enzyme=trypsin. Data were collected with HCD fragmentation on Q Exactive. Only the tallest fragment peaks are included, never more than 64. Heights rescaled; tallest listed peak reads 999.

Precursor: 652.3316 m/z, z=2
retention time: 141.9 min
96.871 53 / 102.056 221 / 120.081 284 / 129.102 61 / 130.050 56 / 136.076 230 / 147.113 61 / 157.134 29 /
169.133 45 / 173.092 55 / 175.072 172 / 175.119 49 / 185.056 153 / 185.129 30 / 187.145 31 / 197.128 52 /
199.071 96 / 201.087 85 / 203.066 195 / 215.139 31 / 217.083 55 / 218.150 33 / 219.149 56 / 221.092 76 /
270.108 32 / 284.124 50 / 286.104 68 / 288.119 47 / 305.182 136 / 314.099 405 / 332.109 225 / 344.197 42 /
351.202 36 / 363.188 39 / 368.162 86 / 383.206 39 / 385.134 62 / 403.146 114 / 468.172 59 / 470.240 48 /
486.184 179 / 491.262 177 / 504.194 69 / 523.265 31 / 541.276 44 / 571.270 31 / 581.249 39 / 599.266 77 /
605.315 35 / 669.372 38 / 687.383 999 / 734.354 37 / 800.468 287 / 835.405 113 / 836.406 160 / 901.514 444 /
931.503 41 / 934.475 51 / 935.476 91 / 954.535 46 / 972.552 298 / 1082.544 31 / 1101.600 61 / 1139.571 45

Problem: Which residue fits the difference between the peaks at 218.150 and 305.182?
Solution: A residue mass of 87.032, that of serine (S), matches the observed gap of 87.032.

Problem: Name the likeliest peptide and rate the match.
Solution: DSEATLPVWSAK (confidence 99%)

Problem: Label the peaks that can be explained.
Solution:
687.38 → y(6)+
901.51 → y(8)+
314.10 → b(3)-H2O+
972.55 → y(9)+
800.47 → y(7)+
332.11 → b(3)+
102.06 → imm E
203.07 → b(2)+
486.18 → b(5)-H2O+
491.26 → y(4)+
175.07 → a(2)+
185.06 → b(2)-H2O+
305.18 → y(3)+
403.15 → b(4)+
199.07 → int. SE-H2O
201.09 → int. EA
599.27 → b(6)-H2O+
504.19 → b(5)+
385.13 → b(4)-H2O+
147.11 → y(1)+
1101.60 → y(10)+
129.10 → y(1)-H2O+
173.09 → int. AT
217.08 → int. SE
197.13 → int. PV
470.24 → int. PVWS
288.12 → int. SEA
954.54 → y(9)-H2O+
169.13 → int. PV-CO
541.28 → int. PVWSA
344.20 → y(6)++
383.21 → int. PVW
669.37 → y(6)-H2O+
218.15 → y(2)+
270.11 → int. SEA-H2O
187.15 → int. TL-CO
215.14 → int. TL

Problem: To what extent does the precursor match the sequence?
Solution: The theoretical value, m/z 652.3301, yields a relative error of +2.3 ppm.

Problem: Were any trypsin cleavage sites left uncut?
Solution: Missed cleavages: none.

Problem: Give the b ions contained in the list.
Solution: b2, b3, b4 and b5.